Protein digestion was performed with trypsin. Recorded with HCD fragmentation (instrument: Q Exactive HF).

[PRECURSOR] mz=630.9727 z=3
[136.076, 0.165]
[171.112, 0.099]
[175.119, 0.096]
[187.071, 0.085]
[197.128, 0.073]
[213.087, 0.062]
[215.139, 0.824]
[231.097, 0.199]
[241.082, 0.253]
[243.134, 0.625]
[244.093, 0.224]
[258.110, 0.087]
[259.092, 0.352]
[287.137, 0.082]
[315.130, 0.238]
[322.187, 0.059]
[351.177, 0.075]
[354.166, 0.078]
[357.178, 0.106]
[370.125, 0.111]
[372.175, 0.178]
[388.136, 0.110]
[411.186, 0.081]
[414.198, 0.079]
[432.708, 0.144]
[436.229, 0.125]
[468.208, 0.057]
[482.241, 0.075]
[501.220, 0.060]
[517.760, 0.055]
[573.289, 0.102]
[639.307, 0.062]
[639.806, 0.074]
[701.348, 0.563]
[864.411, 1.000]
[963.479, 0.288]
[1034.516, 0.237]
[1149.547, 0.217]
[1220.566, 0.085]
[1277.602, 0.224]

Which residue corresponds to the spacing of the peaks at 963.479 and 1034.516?
The gap comes to 71.037. The residue that fits is alanine (A), residue mass 71.037.

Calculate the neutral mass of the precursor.
The value is 1889.896 Da, the product of (m/z − 1.00728) and 3.

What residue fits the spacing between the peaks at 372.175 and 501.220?
Difference 129.045, in line with glutamate (E) (residue mass 129.043).

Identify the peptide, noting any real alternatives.
IEEELGADAVYAGHNFR [0.99]

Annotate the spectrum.
175.119 y1; 322.187 y2; 436.229 y3; 573.289 y4; 701.348 y6; 351.177 y6++; 864.411 y7; 432.708 y7++; 963.479 y8; 482.241 y8++; 1034.516 y9; 517.760 y9++; 1149.547 y10; 1277.602 y12; 639.307 y12++; 243.134 b2; 372.175 b3; 501.220 b4; 354.166 b3-H2O; 215.139 a2; 171.112 internal-LG; 187.071 internal-AD; 231.097 internal-EE-CO; 241.082 internal-EE-H2O; 244.093 internal-GAD; 258.110 internal-ADA; 259.092 internal-EE; 315.130 internal-GADA; 357.178 internal-LGAD; 370.125 internal-EEE-H2O; 388.136 internal-EEE; 136.076 imm Y; 639.806 y12++ isotope

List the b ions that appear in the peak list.
b2, b3 and b4.